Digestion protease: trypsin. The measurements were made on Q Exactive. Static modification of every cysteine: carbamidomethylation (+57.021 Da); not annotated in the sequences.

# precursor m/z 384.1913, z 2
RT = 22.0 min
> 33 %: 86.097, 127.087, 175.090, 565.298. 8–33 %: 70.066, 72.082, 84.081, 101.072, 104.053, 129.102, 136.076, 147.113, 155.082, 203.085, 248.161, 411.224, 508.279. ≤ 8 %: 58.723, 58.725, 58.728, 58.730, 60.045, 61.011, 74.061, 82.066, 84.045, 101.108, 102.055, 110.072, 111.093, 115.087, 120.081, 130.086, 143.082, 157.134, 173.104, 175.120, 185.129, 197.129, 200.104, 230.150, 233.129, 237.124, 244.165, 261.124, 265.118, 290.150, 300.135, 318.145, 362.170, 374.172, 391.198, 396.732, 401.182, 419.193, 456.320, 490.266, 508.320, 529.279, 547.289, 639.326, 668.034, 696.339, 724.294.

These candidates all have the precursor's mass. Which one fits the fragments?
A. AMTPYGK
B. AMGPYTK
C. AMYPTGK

B

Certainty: very high
Fragment annotation:
147.113	y1 +K
248.161	y2 +T
411.224	y3 +Y
508.279	y4 +P
565.298	y5 +G
696.339	y6 +M
203.085	b2 +AM
129.102	y1-H2O
130.086	y1-NH3
230.150	y2-H2O
490.266	y4-H2O
547.289	y5-H2O
175.090	a2
318.145	internal GPY
362.170	internal PYT
419.193	internal GPYT
70.066	imm. P
74.061	imm. T
84.081	imm. K-NH3
101.108	imm. K
104.053	imm. M
136.076	imm. Y